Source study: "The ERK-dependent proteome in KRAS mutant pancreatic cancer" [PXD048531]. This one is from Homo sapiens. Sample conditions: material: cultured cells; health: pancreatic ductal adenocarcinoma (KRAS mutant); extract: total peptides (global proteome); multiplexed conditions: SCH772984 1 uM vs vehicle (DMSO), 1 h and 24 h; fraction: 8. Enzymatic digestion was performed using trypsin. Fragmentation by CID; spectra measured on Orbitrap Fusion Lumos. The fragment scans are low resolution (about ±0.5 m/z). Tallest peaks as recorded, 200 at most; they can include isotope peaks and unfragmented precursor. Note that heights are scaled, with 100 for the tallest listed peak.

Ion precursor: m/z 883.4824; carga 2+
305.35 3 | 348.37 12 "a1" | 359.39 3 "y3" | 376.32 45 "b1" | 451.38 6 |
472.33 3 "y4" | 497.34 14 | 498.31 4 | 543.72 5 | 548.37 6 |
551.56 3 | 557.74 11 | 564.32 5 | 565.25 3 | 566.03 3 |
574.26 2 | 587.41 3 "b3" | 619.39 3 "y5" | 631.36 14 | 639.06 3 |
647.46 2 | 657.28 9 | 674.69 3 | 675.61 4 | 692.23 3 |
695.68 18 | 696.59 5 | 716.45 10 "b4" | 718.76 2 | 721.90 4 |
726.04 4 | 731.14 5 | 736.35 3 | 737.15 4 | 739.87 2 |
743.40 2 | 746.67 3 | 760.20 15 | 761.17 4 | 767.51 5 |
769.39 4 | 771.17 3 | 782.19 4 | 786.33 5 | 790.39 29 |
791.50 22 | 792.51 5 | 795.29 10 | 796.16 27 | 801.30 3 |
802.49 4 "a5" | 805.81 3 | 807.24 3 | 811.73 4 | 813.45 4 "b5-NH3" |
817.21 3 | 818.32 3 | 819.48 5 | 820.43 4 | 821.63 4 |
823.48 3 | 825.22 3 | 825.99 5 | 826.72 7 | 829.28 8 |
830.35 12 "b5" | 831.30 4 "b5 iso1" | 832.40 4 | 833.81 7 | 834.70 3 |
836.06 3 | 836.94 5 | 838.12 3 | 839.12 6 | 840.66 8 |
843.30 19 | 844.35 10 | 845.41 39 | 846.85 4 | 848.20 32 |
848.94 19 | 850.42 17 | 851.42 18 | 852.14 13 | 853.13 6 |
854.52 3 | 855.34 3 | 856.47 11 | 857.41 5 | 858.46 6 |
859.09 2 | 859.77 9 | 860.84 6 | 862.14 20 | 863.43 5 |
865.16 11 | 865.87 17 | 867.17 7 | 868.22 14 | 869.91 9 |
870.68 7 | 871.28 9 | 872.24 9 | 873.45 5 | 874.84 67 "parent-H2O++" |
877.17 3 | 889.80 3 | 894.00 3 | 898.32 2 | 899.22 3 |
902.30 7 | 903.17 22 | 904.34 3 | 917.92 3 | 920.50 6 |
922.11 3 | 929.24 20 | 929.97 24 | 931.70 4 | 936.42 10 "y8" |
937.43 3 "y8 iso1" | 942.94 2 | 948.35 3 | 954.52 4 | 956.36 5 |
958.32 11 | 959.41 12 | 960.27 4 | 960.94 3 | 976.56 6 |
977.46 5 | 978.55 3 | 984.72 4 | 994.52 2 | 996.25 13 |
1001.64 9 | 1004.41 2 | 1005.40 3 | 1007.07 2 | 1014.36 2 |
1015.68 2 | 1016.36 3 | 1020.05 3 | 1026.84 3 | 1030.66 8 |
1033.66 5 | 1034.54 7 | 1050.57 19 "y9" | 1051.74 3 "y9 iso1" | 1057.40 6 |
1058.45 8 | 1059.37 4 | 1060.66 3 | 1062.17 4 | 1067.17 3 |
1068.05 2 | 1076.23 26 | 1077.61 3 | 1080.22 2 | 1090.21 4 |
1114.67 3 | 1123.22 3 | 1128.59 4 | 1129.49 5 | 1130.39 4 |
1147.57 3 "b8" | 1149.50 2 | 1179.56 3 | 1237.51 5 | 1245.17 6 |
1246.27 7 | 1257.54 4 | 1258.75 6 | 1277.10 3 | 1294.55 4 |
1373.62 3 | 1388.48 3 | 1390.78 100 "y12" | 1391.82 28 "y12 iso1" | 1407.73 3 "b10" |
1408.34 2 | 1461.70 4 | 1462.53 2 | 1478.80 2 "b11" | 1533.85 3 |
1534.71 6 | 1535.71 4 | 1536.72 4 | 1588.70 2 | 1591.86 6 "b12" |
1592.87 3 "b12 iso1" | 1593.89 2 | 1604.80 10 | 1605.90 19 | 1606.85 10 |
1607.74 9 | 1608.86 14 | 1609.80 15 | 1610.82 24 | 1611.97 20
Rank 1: [+304.2071]-APNENGPYFLALR - 90%
Chemical formula: C75[13C]7H125N19[15N]2O22 | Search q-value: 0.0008 | Source protein: Lysosomal phospholipase A and acyltransferase (PLA2G15, Q8NCC3) | Organism: Homo sapiens | Observed mass: 1764.950 Da | Order not shown by the fragments: P2-N3, G6-Y8